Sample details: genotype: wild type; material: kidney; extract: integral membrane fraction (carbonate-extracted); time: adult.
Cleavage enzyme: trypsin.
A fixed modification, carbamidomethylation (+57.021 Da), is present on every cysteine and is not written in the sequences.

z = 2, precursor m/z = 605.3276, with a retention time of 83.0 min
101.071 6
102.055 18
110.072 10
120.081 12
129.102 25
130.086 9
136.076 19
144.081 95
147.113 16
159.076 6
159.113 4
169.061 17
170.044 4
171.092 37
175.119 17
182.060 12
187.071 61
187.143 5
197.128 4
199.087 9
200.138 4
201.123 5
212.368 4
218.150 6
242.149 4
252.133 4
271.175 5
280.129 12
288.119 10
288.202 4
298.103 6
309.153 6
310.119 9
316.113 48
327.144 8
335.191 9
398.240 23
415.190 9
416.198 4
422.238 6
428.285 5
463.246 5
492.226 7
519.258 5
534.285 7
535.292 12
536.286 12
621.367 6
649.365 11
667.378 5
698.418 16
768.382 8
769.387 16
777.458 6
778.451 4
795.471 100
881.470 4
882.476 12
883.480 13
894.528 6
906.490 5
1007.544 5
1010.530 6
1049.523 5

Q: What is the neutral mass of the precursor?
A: Take the m/z, subtract 1.00728, multiply what remains by 2, and you get 1208.641 Da.

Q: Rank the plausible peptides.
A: {"[Acetyl]-SGEVPPNINIK": 0.99}

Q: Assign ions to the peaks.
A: 102.055 a1+, 129.102 y1-H2O+, 130.086 y1-NH3+, 147.113 y1+, 159.076 a2+, 169.061 b2-H2O+, 187.071 b2+, 197.128 internal VP, 288.119 a3+, 298.103 b3-H2O+, 309.153 internal PPN, 316.113 b3+, 398.240 y7++, 422.238 internal PPNI, 536.286 internal PPNIN, 649.365 internal PPNINI, 698.418 y6+, 778.451 y7-NH3+, 795.471 y7+

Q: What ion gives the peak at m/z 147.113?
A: The peak at m/z 147.113 is assigned to y1+, which represents the last residue (K), charge 1+.